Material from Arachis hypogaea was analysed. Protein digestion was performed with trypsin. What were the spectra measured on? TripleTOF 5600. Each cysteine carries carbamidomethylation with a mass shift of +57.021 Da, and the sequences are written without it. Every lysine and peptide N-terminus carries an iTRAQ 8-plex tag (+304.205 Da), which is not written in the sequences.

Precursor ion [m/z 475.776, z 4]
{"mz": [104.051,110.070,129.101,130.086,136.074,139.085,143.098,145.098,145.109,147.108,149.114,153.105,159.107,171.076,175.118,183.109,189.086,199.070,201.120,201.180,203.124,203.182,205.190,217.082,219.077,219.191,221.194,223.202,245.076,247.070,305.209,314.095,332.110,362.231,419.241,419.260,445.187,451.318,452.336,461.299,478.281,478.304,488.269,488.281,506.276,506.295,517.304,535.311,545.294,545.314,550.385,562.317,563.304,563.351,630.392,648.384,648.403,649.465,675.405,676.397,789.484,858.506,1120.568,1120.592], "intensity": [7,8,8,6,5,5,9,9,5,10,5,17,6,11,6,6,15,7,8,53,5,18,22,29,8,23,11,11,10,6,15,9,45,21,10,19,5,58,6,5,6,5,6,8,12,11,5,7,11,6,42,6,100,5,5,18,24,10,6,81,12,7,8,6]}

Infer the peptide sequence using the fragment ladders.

The precursor appears at m/z 475.776 with charge 4+; its neutral mass is 1899.075 Da.

The y series goes from the C-terminus, and its starting value is water plus a proton (19.018):
y1 451.318: +432.300 = K(+304.21)
y2 550.385: +99.067 = V
y3 649.465: +99.080 = V
Spacing between the final y ion and MH+: 1250.62 = a stretch of undetermined residues

Reading from the N-terminal end, the b series starts at a proton (1.007):
b1 362.231: +361.224 = G with the terminal +304.21
b2 419.260: +57.029 = G
b3 506.295: +87.035 = S
b4 563.304: +57.009 = G
b5 676.397: +113.093 = L/I
b6 789.484: +113.087 = L/I
b ion 1120.568: +331.084 = a stretch of undetermined residues

From b 1120.568, y 649.465 and the neutral mass: 131.06 = M

Result: GGSGLL[gap 331.084]MVVK, incomplete where a mass is shown. L is written for L/I.

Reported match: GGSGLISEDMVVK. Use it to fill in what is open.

- SED: calculated 331.102, observed 331.084
Its calculated mass is 1899.060 Da, and the precursor gives 1899.075.

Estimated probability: 0.99
Assigned peaks: Imm-M 104.051 | int. SE-CO 189.086 | int. SE 217.082 | int. ED 245.076 | int. SED 332.110 | b1 362.231 | b2 419.260 | y1 451.318 | b3-H2O 488.281 | b3 506.295 | b4-H2O 545.294 | y2 550.385 | b4 563.304 | a5 648.403 | y3 649.465 | b5 676.397 | b6 789.484 | b7-H2O 858.506 | b9 1120.568